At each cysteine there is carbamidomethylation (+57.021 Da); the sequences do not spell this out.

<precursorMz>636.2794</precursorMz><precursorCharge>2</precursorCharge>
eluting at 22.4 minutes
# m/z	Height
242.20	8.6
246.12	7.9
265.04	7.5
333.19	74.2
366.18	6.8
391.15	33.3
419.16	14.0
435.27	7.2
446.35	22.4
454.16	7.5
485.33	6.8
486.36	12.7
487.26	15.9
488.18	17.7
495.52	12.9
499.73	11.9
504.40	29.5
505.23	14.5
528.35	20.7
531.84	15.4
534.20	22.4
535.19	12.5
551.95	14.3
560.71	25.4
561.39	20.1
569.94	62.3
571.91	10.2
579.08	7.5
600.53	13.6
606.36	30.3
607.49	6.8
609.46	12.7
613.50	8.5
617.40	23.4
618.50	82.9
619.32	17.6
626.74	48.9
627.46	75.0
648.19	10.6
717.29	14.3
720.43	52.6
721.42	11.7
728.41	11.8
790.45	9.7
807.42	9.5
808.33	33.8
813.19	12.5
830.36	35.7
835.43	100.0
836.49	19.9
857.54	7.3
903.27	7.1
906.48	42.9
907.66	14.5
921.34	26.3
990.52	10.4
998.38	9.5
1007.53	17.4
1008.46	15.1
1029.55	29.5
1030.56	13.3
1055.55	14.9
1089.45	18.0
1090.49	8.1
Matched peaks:
m/z 333.19: y3 +SVK
m/z 446.35: y4 +I
m/z 606.36: y5 +C
m/z 720.43: y6 +N
m/z 835.43: y7 +D
m/z 499.73: y8^2+ +Y
m/z 1055.55: y9 +G
m/z 528.35: y9^2+
m/z 571.91: y10^2+ +S
m/z 419.16: b4-H2O
m/z 534.20: b5-H2O
m/z 648.19: b6-H2O
m/z 808.33: b7-H2O
m/z 921.34: b8-H2O
m/z 998.38: y8 or a9
m/z 627.46: precursor-H2O^2+
m/z 607.49: y5 isotope
m/z 721.42: y6 isotope
m/z 836.49: y7 isotope
Ranking:
  ESGYDNCISVK (almost certain, 99%)
Modifications: only the fixed ones
Formula: C52H82N14O21S
Share of listed intensity explained: 41%
Bond coverage: 8 of 10
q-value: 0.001
Protein: D-3-phosphoglycerate dehydrogenase (serA, P35136)
Residues: 404-414
Taxon: Bacillus subtilis
Specificity: one end was not made by the enzyme

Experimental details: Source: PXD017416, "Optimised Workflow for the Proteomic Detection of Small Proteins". The specimen is from Bacillus subtilis subsp. subtilis str. 168. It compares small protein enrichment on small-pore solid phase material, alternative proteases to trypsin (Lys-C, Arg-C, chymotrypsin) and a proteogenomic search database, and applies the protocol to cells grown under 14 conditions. The sample: strain: 168 trp+; material: cells (intracellular proteins); extract: Arg-C digest; method: LTQ Orbitrap Elite, CID. Enzymatic digestion was performed using trypsin. The experiment used CID for fragmentation. Expect fragment mass errors of up to 0.5 m/z.